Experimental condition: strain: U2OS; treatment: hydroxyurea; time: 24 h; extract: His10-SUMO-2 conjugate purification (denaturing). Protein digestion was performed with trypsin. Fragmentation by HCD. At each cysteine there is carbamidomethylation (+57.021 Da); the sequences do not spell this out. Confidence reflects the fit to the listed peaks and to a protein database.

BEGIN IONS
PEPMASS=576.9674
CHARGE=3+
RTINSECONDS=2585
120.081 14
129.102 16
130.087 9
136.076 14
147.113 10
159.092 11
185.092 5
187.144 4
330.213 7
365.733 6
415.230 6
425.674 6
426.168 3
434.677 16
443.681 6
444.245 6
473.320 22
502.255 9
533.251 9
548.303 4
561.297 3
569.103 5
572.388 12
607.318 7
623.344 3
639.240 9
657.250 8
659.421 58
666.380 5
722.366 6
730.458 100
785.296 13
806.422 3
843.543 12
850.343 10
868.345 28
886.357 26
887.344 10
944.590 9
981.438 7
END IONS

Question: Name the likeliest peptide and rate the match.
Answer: EMHCVQTIASVARVK - almost certain

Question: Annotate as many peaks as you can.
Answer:
129.102 y1-18
130.087 y1-17
147.113 y1
330.213 y6^2
365.733 y7^2
434.677 b7-18^2
443.681 b7^2
473.320 y4
572.388 y5
639.240 b5-18
657.250 b5
659.421 y6
666.380 y12^2
730.458 y7
843.543 y8
868.345 b7-18
886.357 b7
944.590 y9
981.438 b8-18

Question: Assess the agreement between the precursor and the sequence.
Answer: Theoretical m/z = 576.9676, thus error = -0.4 ppm.